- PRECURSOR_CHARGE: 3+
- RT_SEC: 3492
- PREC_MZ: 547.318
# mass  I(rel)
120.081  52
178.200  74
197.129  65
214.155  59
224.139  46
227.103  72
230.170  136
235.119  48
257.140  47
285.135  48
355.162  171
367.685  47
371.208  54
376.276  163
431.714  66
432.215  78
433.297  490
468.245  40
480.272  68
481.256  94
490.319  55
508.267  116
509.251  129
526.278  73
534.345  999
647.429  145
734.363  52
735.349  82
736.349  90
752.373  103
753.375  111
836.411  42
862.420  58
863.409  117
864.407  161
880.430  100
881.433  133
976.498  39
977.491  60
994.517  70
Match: QLFHPEQLITGK[TMT6plex], 0.99
Theoretical neutral mass: 1638.9296 Da
Cleavages seen: 7 of 11
Observed mass: 1638.932 Da
Order taken from the database: Q1-H4, P5-E6
Ions assigned: 120.081 -> immonium F, 214.155 -> a2, 224.139 -> b2-18, 227.103 -> PE internal, 230.170 -> whole tag, 235.119 -> HP internal, 257.140 -> FH-28 internal, 285.135 -> FH internal, 355.162 -> PEQ internal, 367.685 -> b6-18^2, 371.208 -> b3-18, 376.276 -> y1, 431.714 -> b7-18^2, 433.297 -> y2, 468.245 -> PEQL internal, 508.267 -> b4-18, 509.251 -> b4-17, 526.278 -> b4, 534.345 -> y3, 647.429 -> y4, 734.363 -> b6-18, 735.349 -> b6-17, 752.373 -> b6, 862.420 -> b7-18, 863.409 -> b7-17, 880.430 -> b7, 976.498 -> b8-17

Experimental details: Sample origin: Mus musculus. Protease: trypsin. Instrument: Orbitrap Fusion Lumos; fragmentation: HCD.